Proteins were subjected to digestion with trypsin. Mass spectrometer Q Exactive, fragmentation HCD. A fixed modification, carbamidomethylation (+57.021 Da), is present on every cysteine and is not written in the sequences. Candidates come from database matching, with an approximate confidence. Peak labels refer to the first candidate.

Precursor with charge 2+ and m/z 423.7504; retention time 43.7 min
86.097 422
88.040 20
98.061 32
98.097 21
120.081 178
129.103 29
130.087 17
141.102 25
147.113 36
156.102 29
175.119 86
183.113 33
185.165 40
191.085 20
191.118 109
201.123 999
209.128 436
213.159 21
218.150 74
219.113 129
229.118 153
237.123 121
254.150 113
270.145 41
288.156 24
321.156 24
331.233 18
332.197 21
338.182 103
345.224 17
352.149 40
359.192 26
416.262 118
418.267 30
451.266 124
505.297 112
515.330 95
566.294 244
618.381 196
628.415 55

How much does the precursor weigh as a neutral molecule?
845.486 Da. Working: subtract the proton mass 1.00728 from the m/z, then multiply by 2.

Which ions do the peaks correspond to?
y1+	147.113
y2+	218.150
y3+	331.233
y4+	418.267
y5+	505.297
y6+	618.381
b2+	229.118
y1-H2O+	129.103
y1-NH3+	130.087
a1+	88.040
a2+	201.123
internal LSS-H2O	270.145
internal LSS	288.156
internal SSIA	359.192
L/I immonium	86.097

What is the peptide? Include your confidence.
DILSSIAK (confidence 0.98)